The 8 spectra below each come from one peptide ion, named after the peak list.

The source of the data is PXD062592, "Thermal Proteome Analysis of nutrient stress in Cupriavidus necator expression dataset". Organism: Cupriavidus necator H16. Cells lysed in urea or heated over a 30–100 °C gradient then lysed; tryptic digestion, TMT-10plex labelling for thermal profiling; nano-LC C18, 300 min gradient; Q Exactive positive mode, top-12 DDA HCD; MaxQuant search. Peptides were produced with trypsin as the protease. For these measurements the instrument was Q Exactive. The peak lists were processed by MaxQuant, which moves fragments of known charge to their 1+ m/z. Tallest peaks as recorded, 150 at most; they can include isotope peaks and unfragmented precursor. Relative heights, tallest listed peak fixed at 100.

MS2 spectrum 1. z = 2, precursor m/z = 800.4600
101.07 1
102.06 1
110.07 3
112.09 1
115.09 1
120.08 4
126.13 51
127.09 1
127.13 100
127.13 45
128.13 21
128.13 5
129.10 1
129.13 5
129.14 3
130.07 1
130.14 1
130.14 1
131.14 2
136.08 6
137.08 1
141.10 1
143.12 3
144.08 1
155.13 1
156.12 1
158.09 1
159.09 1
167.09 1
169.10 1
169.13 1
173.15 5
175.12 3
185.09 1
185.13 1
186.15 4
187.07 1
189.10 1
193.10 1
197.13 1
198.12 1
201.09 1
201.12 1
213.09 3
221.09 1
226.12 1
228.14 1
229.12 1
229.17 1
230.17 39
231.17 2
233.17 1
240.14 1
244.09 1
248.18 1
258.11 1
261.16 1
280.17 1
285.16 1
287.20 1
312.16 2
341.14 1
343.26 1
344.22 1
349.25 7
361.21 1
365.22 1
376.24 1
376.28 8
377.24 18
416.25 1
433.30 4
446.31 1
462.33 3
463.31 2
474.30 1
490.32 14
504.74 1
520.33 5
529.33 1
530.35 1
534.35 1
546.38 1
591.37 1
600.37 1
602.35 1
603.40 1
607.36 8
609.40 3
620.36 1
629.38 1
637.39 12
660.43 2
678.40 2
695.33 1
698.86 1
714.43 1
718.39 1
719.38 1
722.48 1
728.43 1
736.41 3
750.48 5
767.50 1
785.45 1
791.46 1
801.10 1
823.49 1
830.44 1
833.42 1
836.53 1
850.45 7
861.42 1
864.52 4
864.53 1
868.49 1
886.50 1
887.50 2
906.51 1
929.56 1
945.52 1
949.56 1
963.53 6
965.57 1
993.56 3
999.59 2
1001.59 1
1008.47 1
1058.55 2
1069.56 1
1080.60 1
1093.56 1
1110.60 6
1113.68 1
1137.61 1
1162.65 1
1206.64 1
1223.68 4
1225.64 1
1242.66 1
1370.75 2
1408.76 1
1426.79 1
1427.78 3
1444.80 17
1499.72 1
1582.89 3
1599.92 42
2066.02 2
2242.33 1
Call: (tmt)-FLFLNESGSK(tmt)
Est. probability: 0.99
Modifications: a TMT 6/10/11-plex tag on the N-terminus and a TMT 6/10/11-plex tag on K10
Calculated monoisotopic mass: 1598.9074 Da
Organism: Cupriavidus necator
Stretches of unproven order: none
Explained peaks: 127.13 = reporter ion, 126.13 = reporter ion, 127.13 = reporter ion, 1599.92 = precursor, 230.17 = tag ion, 128.13 = reporter ion, 377.24 = b1, 490.32 = b2, 637.39 = b3, 376.28 = y1, 607.36 = y4, 850.45 = y6, 349.25 = a1, 1110.60 = y8, 963.53 = y7, 129.13 = reporter ion, 750.48 = b4, 520.33 = y3, 128.13 = reporter ion, 120.08 = imm(F), 1223.68 = y9, 864.52 = b5, 736.41 = y5, 462.33 = a2, 993.56 = b6, 609.40 = a3, 129.14 = reporter ion, 463.31 = y2, 231.17 = tag ion 13C, 131.14 = reporter ion, 130.14 = reporter ion, 130.14 = reporter ion, 965.57 = a6, 722.48 = a4, 718.39 = y5-H2O, 1080.60 = b7, 791.46 = precursor-H2O++, 102.06 = imm(E), 833.42 = y6-NH3, 836.53 = a5, 1137.61 = b8, 945.52 = y7-H2O, 1206.64 = b9-H2O, 719.38 = y5-NH3

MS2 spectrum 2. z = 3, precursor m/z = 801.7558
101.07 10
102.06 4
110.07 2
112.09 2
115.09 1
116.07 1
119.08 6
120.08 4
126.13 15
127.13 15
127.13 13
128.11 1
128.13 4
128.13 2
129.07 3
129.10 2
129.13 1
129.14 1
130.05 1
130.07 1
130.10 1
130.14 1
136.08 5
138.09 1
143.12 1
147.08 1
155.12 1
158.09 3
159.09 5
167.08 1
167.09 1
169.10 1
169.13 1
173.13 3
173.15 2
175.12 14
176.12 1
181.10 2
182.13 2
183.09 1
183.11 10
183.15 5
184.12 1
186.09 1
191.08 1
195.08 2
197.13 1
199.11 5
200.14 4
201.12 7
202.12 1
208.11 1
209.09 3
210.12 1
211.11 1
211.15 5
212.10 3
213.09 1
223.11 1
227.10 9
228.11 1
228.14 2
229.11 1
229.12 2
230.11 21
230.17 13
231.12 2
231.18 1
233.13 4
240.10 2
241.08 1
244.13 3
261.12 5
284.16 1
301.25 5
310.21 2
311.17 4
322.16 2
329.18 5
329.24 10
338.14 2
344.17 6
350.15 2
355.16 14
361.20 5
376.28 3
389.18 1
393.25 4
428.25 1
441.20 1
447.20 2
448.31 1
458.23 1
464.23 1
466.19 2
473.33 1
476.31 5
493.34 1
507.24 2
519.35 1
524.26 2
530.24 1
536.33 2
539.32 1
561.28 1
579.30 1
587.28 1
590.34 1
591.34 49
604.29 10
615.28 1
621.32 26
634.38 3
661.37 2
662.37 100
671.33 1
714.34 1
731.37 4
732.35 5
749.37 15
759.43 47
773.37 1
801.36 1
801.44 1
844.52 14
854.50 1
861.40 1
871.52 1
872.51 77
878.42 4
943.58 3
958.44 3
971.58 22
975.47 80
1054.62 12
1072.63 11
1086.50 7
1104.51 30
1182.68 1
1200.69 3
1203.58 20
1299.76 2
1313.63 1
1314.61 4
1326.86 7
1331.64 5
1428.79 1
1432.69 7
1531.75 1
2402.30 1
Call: (tmt)-VFDAPIVTQVEPEQPYWR
Est. probability: 0.99
Modifications: a TMT 6/10/11-plex tag on the N-terminus
Calculated monoisotopic mass: 2402.2473 Da
Organism: Cupriavidus necator
Stretches of unproven order: none
Explained peaks: 662.37 = b4, 975.47 = y7, 872.51 = b6, 591.34 = b3, 759.43 = b5, 1104.51 = y8, 621.32 = y4, 971.58 = b7, 230.11 = TQ internal, 1203.58 = y9, 126.13 = reporter ion, 749.37 = y5, 127.13 = reporter ion, 175.12 = y1, 355.16 = PEQ internal, 844.52 = a6, 230.17 = tag ion, 127.13 = reporter ion, 1054.62 = b8-H2O, 1072.63 = b8, 604.29 = y4-NH3, 183.11 = VT-H2O internal, 329.24 = b1, 101.07 = imm(Q), 227.10 = EP internal, 1432.69 = y11, 201.12 = VT internal, 1086.50 = y8-H2O, 344.17 = y2-NH3, 199.11 = EP-CO internal, 329.18 = VTQ internal, 183.15 = PI-CO internal, 301.25 = a1, 136.08 = imm(Y), 732.35 = y5-NH3, 159.09 = imm(W), 211.15 = PI internal, 261.12 = PY internal, 476.31 = b2, 1331.64 = y10, 361.20 = y2, 200.14 = QV-CO internal, 878.42 = y6, 120.08 = imm(F), 233.13 = PY-CO internal, 128.13 = reporter ion, 1314.61 = y10-NH3, 311.17 = VTQ-H2O internal, 102.06 = imm(E), 958.44 = y7-NH3, 158.09 = y1-NH3, 1200.69 = b9, 209.09 = EP-H2O internal, 943.58 = a7, 634.38 = a4, 173.13 = VT-CO internal, 212.10 = TQ-H2O internal, 128.13 = reporter ion, 229.12 = VE internal, 310.21 = PIV internal, 447.20 = PYW internal, 228.14 = QV internal, 507.24 = y3-NH3, 350.15 = YW internal, 524.26 = y3, 231.12 = TQ internal 13C, 1299.76 = b10, 322.16 = YW-CO internal, 112.09 = imm(R-NH3), 211.11 = VE-H2O internal, 231.18 = tag ion 13C, 854.50 = b6-H2O, 1428.79 = b11, 615.28 = PEQPY internal, 389.18 = QPY internal, 129.13 = reporter ion, 176.12 = y1 13C, 169.10 = AP internal, 458.23 = TQVE internal, 202.12 = TQ-CO internal, 1531.75 = y12, 1182.68 = b9-H2O, 184.12 = VT-H2O internal 13C, 130.14 = reporter ion, 428.25 = VTQV internal, 448.31 = a2, 539.32 = PIVTQ internal, 1313.63 = y10-H2O, 129.14 = reporter ion, 801.36 = PEQPYW internal, 228.11 = EP internal 13C

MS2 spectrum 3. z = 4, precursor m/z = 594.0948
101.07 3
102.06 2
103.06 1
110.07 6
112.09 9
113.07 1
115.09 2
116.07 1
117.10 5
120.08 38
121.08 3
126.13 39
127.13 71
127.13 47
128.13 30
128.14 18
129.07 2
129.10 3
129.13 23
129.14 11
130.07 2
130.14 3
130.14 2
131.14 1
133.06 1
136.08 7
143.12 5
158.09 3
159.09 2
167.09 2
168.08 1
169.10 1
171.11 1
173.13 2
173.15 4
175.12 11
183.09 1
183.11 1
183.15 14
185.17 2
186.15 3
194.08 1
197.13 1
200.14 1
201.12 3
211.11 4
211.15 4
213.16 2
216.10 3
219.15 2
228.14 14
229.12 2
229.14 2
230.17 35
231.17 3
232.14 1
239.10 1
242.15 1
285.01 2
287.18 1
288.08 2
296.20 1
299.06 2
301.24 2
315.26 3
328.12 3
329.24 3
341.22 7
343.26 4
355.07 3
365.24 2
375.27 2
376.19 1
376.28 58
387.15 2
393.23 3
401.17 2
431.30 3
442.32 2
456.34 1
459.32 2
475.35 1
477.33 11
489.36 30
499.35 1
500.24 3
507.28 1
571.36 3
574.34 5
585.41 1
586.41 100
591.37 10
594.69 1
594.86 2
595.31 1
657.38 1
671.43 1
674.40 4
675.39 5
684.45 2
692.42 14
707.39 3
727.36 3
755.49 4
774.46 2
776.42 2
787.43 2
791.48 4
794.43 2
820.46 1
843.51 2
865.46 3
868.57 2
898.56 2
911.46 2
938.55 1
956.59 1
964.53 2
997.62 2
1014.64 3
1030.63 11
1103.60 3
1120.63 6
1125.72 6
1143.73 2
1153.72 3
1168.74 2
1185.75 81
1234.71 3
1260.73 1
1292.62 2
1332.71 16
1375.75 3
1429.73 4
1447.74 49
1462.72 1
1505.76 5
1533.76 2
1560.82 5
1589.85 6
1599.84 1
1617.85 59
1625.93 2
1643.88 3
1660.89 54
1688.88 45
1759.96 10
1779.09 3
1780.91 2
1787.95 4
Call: (tmt)-YGGSLSAVRPDDLGAVPLK(tmt)
Est. probability: 0.99
Modifications: a TMT 6/10/11-plex tag on the N-terminus and a TMT 6/10/11-plex tag on K19
Calculated monoisotopic mass: 2372.3469 Da
Organism: Cupriavidus necator
Stretches of unproven order: S4-L5, P10-D11
Explained peaks: 586.41 = y3, 127.13 = reporter ion, 1617.85 = b14, 376.28 = y1, 1660.89 = a15, 1447.74 = b12, 127.13 = reporter ion, 1688.88 = b15, 126.13 = reporter ion, 230.17 = tag ion, 128.13 = reporter ion, 489.36 = y2, 129.13 = reporter ion, 128.14 = reporter ion, 1332.71 = b11, 228.14 = GAV internal, 183.15 = PL-CO internal, 129.14 = reporter ion, 1759.96 = a16, 112.09 = imm(R-NH3), 341.22 = LGAV internal, 136.08 = imm(Y), 1589.85 = a14, 1120.63 = b9, 143.12 = AV-CO internal, 1560.82 = b13, 1429.73 = b12-H2O, 1787.95 = b16, 211.15 = PL internal, 1103.60 = b9-NH3, 865.46 = b7, 201.12 = SL internal, 393.23 = b1, 231.17 = tag ion 13C, 328.12 = PDD internal, 130.14 = reporter ion, 707.39 = b5, 101.07 = GA-CO internal, 129.07 = GA internal, 365.24 = a1, 229.14 = GAV internal 13C, 229.12 = DL internal, 964.53 = b8, 173.13 = SL-CO internal, 401.17 = DDLG internal, 794.43 = b6, 776.42 = b6-H2O, 130.14 = reporter ion, 197.13 = VP internal, 131.14 = reporter ion, 171.11 = AV internal, 1599.84 = b14-H2O, 183.11 = SL-H2O internal, 242.15 = LGA internal, 507.28 = b3

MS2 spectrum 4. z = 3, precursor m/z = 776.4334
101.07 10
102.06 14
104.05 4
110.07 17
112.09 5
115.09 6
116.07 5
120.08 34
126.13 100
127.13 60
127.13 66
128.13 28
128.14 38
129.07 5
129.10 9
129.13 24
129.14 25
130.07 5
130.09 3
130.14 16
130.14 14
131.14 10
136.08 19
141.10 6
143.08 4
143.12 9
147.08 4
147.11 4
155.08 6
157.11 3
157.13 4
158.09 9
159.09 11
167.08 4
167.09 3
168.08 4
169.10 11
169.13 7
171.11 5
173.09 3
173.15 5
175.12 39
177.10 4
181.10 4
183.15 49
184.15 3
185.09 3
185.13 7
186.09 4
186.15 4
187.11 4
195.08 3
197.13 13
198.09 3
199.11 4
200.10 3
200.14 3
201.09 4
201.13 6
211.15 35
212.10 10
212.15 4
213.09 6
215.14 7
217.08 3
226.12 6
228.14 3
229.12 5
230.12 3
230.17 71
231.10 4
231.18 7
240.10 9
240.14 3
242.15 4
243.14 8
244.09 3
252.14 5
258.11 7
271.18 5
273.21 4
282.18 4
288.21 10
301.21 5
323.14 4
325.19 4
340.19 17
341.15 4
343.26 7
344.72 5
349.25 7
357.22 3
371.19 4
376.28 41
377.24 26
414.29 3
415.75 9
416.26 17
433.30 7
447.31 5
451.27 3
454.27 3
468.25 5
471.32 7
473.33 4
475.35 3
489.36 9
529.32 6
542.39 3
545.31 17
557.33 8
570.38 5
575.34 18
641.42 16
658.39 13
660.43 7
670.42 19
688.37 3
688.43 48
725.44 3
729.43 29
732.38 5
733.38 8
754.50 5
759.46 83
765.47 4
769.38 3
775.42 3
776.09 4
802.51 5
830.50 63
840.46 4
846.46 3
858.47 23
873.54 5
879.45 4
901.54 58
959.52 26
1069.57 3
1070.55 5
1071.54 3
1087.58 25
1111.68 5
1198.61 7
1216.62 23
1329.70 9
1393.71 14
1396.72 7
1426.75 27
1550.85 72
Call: (tmt)-FPTLAAAPLEQTEALEQLR
Est. probability: 0.99
Modifications: a TMT 6/10/11-plex tag on the N-terminus
Calculated monoisotopic mass: 2326.2736 Da
Organism: Cupriavidus necator
Stretches of unproven order: P2-T3
Explained peaks: 126.13 = reporter ion, 759.46 = b5, 230.17 = tag ion, 127.13 = reporter ion, 830.50 = b6, 127.13 = reporter ion, 901.54 = b7, 183.15 = PL-CO internal, 688.43 = b4, 175.12 = y1, 128.14 = reporter ion, 211.15 = PL internal, 120.08 = imm(F), 729.43 = y6, 128.13 = reporter ion, 1426.75 = y12, 377.24 = b1, 959.52 = y8, 1087.58 = y9, 129.14 = reporter ion, 129.13 = reporter ion, 1216.62 = y10, 858.47 = y7, 670.42 = b4-H2O, 575.34 = b3, 416.26 = y3, 545.31 = y4, 340.19 = PLE internal, 130.14 = reporter ion, 130.14 = reporter ion, 102.06 = imm(E), 197.13 = TL-H2O internal, 658.39 = y5, 169.10 = AP internal, 131.14 = reporter ion, 288.21 = y2, 212.10 = QT-H2O internal, 101.07 = imm(Q), 158.09 = y1-NH3, 240.10 = EQ-H2O internal, 1329.70 = y11, 243.14 = LE internal, 557.33 = b3-H2O, 660.43 = a4, 215.14 = TL internal, 231.18 = tag ion 13C, 258.11 = EQ internal, 349.25 = a1, 185.13 = LA internal, 1198.61 = y10-H2O, 213.09 = TE-H2O internal, 141.10 = AP-CO internal, 115.09 = AA-CO internal, 112.09 = imm(R-NH3), 1111.68 = b9, 1070.55 = y9-NH3, 271.18 = y2-NH3, 171.11 = PT-CO internal, 873.54 = a7, 802.51 = a6, 468.25 = PLEQ internal, 157.13 = LA-CO internal, 371.19 = LEQ internal, 201.09 = EA internal, 199.11 = PT internal, 840.46 = y7-H2O, 282.18 = APL internal, 181.10 = PT-H2O internal, 212.15 = PL internal 13C, 231.10 = TE internal, 143.08 = AA internal, 242.15 = QL internal, 357.22 = TLAA internal, 240.14 = AAP internal, 157.11 = y1-H2O, 1069.57 = y9-H2O, 173.09 = EA-CO internal, 184.15 = PL-CO internal 13C, 230.12 = QT internal, 454.27 = PTLAA internal

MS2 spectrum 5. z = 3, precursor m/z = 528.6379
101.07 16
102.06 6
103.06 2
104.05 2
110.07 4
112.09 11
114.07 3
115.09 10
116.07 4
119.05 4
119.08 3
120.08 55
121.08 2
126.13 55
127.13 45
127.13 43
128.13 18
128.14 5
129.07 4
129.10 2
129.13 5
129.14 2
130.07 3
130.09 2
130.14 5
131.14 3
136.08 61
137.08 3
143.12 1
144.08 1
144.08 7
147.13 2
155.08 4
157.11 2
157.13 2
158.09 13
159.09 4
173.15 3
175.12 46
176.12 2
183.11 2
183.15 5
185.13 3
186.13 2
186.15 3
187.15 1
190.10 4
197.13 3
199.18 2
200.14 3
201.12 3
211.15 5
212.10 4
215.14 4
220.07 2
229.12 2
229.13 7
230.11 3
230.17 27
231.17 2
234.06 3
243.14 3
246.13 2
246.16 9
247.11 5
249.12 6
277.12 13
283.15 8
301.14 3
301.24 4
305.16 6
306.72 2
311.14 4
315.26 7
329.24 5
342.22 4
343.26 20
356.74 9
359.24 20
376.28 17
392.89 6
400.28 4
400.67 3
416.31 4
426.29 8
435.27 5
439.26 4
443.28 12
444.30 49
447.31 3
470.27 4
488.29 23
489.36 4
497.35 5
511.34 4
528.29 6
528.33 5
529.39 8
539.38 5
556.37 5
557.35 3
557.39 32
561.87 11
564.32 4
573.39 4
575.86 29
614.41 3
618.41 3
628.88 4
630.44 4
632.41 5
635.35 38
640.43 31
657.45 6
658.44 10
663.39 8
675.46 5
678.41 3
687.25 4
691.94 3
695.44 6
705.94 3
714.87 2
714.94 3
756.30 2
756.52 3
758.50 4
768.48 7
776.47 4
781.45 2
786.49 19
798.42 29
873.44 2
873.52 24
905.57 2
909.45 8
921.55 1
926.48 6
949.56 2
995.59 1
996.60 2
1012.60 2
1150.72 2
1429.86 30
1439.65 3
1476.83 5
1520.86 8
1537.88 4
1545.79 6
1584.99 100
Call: (tmt)-LTLTQYFELAR
Est. probability: 0.99
Modifications: a TMT 6/10/11-plex tag on the N-terminus
Calculated monoisotopic mass: 1582.8922 Da
Organism: Cupriavidus necator
Stretches of unproven order: none
Explained peaks: 136.08 = imm(Y), 120.08 = imm(F), 126.13 = reporter ion, 444.30 = b2, 175.12 = y1, 127.13 = reporter ion, 127.13 = reporter ion, 635.35 = y5, 557.39 = b3, 640.43 = b4-H2O, 798.42 = y6, 230.17 = tag ion, 488.29 = y4, 359.24 = y3, 343.26 = b1, 786.49 = b5, 128.13 = reporter ion, 101.07 = imm(Q), 158.09 = y1-NH3, 277.12 = FE internal, 112.09 = imm(R-NH3), 658.44 = b4, 246.16 = y2, 283.15 = YF-CO internal, 909.45 = y7-NH3, 426.29 = b2-H2O, 229.13 = y2-NH3, 768.48 = b5-H2O, 315.26 = a1, 926.48 = y7, 249.12 = FE-CO internal, 102.06 = imm(E), 539.38 = b3-H2O, 128.14 = reporter ion, 130.14 = reporter ion, 129.13 = reporter ion, 212.10 = TQ-H2O internal, 630.44 = a4, 311.14 = YF internal, 342.22 = y3-NH3, 470.27 = y4-H2O, 758.50 = a5, 416.31 = a2, 215.14 = TL internal, 197.13 = TL-H2O internal, 185.13 = LA internal, 243.14 = EL internal, 137.08 = imm(Y) 13C, 131.14 = reporter ion, 230.11 = TQ internal, 157.13 = LA-CO internal, 129.14 = reporter ion, 949.56 = b6, 231.17 = tag ion 13C, 121.08 = imm(F) 13C, 157.11 = y1-H2O, 176.12 = y1 13C, 187.15 = TL-CO internal

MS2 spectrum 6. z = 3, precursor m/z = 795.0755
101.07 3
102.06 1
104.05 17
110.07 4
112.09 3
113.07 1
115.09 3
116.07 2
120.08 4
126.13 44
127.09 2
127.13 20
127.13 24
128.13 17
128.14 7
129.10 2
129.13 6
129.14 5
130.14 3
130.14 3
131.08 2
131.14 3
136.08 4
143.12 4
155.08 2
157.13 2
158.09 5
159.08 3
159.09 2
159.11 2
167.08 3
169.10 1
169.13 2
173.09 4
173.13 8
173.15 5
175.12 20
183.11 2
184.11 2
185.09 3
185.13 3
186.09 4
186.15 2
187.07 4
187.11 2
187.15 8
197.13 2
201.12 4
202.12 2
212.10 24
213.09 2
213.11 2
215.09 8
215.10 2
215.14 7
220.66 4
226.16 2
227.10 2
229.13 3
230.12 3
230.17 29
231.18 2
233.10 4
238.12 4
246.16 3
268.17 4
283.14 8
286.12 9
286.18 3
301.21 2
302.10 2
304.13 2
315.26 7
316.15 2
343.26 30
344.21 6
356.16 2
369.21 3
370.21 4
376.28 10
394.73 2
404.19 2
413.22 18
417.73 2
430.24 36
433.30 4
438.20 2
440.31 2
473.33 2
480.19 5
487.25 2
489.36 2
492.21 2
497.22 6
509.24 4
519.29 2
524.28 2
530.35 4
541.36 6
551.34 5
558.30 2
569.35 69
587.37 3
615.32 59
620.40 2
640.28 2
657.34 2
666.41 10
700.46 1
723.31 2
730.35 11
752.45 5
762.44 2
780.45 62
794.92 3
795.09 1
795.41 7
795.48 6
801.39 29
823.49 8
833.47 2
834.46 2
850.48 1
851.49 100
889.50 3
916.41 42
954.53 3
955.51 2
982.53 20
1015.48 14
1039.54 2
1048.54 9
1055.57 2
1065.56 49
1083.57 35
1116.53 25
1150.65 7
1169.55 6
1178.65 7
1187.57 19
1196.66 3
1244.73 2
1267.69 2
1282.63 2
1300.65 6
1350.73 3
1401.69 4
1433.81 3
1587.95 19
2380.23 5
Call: (tmt)-LPEPNAMTLATVDADGQPSAR
Est. probability: 0.99
Modifications: a TMT 6/10/11-plex tag on the N-terminus
Calculated monoisotopic mass: 2382.2052 Da
Organism: Cupriavidus necator
Stretches of unproven order: P18-S19
Explained peaks: 851.49 = b6, 569.35 = b3, 780.45 = b5, 615.32 = y6, 1065.56 = b8-H2O, 126.13 = reporter ion, 916.41 = y9, 430.24 = y4, 1083.57 = b8, 343.26 = b1, 801.39 = y8, 230.17 = tag ion, 1116.53 = y11, 212.10 = PN internal, 127.13 = reporter ion, 982.53 = b7, 127.13 = reporter ion, 175.12 = y1, 1187.57 = y12, 413.22 = y4-NH3, 128.13 = reporter ion, 104.05 = imm(M), 1015.48 = y10, 730.35 = y7, 666.41 = b4, 286.12 = AMT-H2O internal, 215.09 = MT-H2O internal, 823.49 = a6, 173.13 = TV-CO internal, 187.15 = TL-CO internal, 283.14 = PNA internal, 315.26 = a1, 215.14 = TL internal, 1178.65 = b9-H2O, 128.14 = reporter ion, 1169.55 = y12-H2O, 541.36 = a3, 1300.65 = y13, 129.13 = reporter ion, 129.14 = reporter ion, 158.09 = y1-NH3, 551.34 = b3-H2O, 752.45 = a5, 268.17 = TLA-H2O internal, 1401.69 = y14, 173.09 = AT internal, 233.10 = MT internal, 187.07 = DA internal, 186.09 = NA internal, 509.24 = PEPNA internal, 201.12 = TV internal, 246.16 = y2, 1350.73 = b11-H2O, 131.14 = reporter ion, 167.08 = PS-H2O internal, 159.08 = SA internal, 229.13 = y2-NH3, 112.09 = imm(R-NH3), 101.07 = imm(Q), 954.53 = a7, 130.14 = reporter ion, 130.14 = reporter ion, 185.09 = PS internal, 286.18 = TLA internal, 185.13 = LA internal, 1196.66 = b9, 304.13 = AMT internal, 302.10 = DAD internal, 227.10 = PE internal, 1282.63 = y13-H2O, 183.11 = TV-H2O internal, 1267.69 = b10, 157.13 = LA-CO internal, 834.46 = b6-NH3, 184.11 = PN-CO internal, 231.18 = tag ion 13C, 316.15 = TVD internal, 215.10 = VD internal, 197.13 = TL-H2O internal, 438.20 = PEPN internal, 131.08 = SA-CO internal, 1055.57 = a8, 155.08 = AT-H2O internal, 440.31 = b2, 558.30 = y5, 833.47 = b6-H2O, 762.44 = b5-H2O, 187.11 = VD-CO internal, 640.28 = PEPNAM internal, 213.11 = PN internal 13C, 102.06 = imm(E)

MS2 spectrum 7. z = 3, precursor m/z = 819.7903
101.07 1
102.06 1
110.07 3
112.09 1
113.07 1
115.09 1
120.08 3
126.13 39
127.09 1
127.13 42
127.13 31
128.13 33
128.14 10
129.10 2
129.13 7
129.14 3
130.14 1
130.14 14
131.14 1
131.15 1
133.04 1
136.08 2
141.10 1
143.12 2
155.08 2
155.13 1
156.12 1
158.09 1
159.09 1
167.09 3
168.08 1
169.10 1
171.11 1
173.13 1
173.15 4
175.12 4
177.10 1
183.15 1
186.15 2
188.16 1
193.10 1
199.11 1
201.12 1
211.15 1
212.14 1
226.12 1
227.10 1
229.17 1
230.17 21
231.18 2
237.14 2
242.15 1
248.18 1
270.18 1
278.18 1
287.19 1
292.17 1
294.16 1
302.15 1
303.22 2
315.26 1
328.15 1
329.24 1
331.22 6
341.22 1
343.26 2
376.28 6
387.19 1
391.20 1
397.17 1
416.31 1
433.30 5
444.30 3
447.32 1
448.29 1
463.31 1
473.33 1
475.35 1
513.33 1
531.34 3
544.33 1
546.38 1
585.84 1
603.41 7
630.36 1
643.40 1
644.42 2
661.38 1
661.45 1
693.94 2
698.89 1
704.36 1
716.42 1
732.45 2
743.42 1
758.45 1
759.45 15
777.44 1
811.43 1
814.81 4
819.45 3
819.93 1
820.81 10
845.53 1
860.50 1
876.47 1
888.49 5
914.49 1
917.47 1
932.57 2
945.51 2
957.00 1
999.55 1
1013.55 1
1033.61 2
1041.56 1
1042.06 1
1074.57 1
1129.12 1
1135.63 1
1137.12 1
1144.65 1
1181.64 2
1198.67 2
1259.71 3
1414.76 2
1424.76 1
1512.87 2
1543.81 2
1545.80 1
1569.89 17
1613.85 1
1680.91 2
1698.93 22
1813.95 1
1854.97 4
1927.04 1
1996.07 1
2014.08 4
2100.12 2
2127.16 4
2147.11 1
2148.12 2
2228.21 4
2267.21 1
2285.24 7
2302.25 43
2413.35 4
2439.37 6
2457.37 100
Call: (tmt)-TISLDEGPRPETSLEGLGK(tmt)
Est. probability: 0.99
Modifications: a TMT 6/10/11-plex tag on the N-terminus and a TMT 6/10/11-plex tag on K19
Calculated monoisotopic mass: 2456.3528 Da
Stretches of unproven order: P8-R9, P10-E11
Explained peaks: 2457.37 = precursor, 127.13 = reporter ion, 126.13 = reporter ion, 128.13 = reporter ion, 127.13 = reporter ion, 1698.93 = y14, 230.17 = tag ion, 1569.89 = y13, 759.45 = b5, 130.14 = reporter ion, 128.14 = reporter ion, 129.13 = reporter ion, 603.41 = y4, 376.28 = y1, 331.22 = b1, 888.49 = b6, 433.30 = y2, 2014.08 = y17, 2127.16 = y18, 1854.97 = b15, 1259.71 = y10, 444.30 = b2, 531.34 = b3, 129.14 = reporter ion, 1198.67 = b9, 945.51 = b7, 1181.64 = b9-NH3, 303.22 = a1, 732.45 = y5, 932.57 = y7, 644.42 = b4, 1680.91 = y14-H2O, 1512.87 = y12, 1033.61 = y8, 231.18 = tag ion 13C, 112.09 = imm(R-NH3), 131.14 = reporter ion, 416.31 = a2, 845.53 = y6, 1424.76 = b11, 860.50 = a6, 1144.65 = y9-H2O, 1813.95 = y15, 1996.07 = y17-H2O, 546.38 = y3, 1927.04 = y16, 130.14 = reporter ion, 1042.06 = b18++ 13C, 328.15 = PET internal, 1041.56 = b18++, 387.19 = SLEG internal, 102.06 = imm(E), 131.15 = reporter ion, 630.36 = y10++, 513.33 = b3-H2O

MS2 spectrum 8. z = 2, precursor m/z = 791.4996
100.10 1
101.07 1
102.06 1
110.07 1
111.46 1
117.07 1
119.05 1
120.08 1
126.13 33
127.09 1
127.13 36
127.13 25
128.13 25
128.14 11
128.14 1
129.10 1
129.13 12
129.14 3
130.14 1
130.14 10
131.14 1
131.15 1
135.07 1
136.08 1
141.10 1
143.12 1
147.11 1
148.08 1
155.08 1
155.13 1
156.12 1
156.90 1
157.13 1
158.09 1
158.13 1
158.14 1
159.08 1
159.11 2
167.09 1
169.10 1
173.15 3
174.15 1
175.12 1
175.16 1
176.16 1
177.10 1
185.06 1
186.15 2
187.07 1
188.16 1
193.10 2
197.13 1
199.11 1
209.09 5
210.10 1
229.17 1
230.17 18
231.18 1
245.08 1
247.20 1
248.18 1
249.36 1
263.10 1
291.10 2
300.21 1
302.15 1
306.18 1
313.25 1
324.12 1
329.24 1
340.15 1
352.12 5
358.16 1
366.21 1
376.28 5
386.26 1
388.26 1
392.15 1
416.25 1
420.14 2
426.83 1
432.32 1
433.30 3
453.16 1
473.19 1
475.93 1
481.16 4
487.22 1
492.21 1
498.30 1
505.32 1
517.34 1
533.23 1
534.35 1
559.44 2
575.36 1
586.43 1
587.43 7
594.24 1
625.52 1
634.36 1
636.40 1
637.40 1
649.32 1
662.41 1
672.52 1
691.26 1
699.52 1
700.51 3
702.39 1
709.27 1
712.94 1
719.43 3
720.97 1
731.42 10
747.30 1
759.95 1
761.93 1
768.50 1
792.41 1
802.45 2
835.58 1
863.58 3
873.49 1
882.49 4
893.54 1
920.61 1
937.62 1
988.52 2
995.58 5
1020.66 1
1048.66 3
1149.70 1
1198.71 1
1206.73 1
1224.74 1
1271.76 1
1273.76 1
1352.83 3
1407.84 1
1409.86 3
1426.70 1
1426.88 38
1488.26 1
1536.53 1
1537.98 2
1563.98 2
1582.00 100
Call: (tmt)-K(tmt)LYGQTGK(tmt)
Est. probability: 0.99
Modifications: a TMT 6/10/11-plex tag on the N-terminus, a TMT 6/10/11-plex tag on K1 and a TMT 6/10/11-plex tag on K8
Calculated monoisotopic mass: 1580.9859 Da
Organism: Cupriavidus necator
Stretches of unproven order: none
Explained peaks: 1582.00 = precursor, 127.13 = reporter ion, 126.13 = reporter ion, 128.13 = reporter ion, 127.13 = reporter ion, 230.17 = tag ion, 129.13 = reporter ion, 128.14 = reporter ion, 130.14 = reporter ion, 587.43 = b1, 376.28 = y1, 995.58 = y7, 882.49 = y6, 700.51 = b2, 719.43 = y5, 129.14 = reporter ion, 863.58 = b3, 1048.66 = b5, 433.30 = y2, 559.44 = a1, 534.35 = y3, 920.61 = b4, 672.52 = a2, 136.08 = imm(Y), 835.58 = a3, 231.18 = tag ion 13C, 1149.70 = b6, 130.14 = reporter ion, 662.41 = y4, 131.14 = reporter ion, 1020.66 = a5, 1206.73 = b7, 575.36 = b6++, 702.39 = y5-NH3, 131.15 = reporter ion, 498.30 = y7++, 101.07 = imm(Q), 128.14 = reporter ion